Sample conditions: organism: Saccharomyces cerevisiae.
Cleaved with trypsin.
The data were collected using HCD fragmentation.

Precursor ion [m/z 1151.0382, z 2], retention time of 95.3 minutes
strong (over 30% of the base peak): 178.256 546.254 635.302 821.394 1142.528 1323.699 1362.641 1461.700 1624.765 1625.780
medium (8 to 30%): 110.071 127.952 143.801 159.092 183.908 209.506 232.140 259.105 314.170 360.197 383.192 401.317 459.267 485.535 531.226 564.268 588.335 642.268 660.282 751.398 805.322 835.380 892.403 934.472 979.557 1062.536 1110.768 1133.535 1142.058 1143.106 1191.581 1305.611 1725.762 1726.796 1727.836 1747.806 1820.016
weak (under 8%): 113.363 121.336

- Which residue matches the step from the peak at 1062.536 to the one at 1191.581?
  The gap equals 129.045 and corresponds to glutamate (E), which has a residue mass of 129.043.

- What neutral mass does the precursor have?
  The calculation (m/z − 1.00728) × 2 returns 2300.062 Da.

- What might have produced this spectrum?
  QFGGWTYVGNEQLGSSMVQGR
Match probability: 0.99

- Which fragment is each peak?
  y2 = 232.140; y3 = 360.197; y4 = 459.267; y8 = 821.394; y9 = 934.472; y10 = 1062.536; y11 = 1191.581; y12 = 1305.611; y13 = 1362.641; y14 = 1461.700; b15 = 1624.765; b2-NH3 = 259.105; b6-NH3 = 660.282; precursor-NH3++ = 1142.528; Imm-W = 159.092; b15 isotope = 1625.780

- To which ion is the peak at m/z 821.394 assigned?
  That peak, m/z 821.394, is y8: the last 8 residues (GSSMVQGR), charge 1+.